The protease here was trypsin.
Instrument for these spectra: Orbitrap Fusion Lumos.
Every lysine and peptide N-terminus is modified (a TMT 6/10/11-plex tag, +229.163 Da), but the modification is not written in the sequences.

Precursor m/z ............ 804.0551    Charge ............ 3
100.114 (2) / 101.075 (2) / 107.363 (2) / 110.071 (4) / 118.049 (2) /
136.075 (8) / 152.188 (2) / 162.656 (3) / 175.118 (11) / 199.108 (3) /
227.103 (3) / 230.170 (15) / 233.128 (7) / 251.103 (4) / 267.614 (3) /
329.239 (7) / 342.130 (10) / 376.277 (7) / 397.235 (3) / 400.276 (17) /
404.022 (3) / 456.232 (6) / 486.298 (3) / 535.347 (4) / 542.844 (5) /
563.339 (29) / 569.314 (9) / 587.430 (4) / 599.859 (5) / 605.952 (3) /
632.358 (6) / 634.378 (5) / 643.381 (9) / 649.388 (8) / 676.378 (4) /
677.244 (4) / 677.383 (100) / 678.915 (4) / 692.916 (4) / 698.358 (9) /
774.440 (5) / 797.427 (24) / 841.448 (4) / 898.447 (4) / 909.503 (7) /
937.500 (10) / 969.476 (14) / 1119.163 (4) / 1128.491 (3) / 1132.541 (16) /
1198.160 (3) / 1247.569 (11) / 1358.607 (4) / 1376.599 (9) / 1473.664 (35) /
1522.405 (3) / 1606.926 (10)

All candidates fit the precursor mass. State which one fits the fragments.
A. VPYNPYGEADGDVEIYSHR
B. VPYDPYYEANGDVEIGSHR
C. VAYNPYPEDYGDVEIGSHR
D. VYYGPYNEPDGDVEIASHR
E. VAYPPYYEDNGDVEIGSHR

C
How many b and y ions does each candidate match? 2 for A, 7 for B, 16 for C, 2 for D and 9 for E.

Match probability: 99%
Annotation:
677.383: b4
1473.664: y13
563.339: b3
797.427: y7
400.276: b2
1132.541: y10
230.170: whole tag
969.476: y9
175.118: y1
1247.569: y11
342.130: PED internal
937.500: b6
569.314: y5
1376.599: y12
698.358: y6
136.075: Y immonium
649.388: a4
909.503: a6
329.239: b1
456.232: y4
774.440: b5
535.347: a3
110.071: H immonium
677.244: PEDYGD internal
1358.607: y12-H2O
199.108: PE-CO internal
227.103: PE internal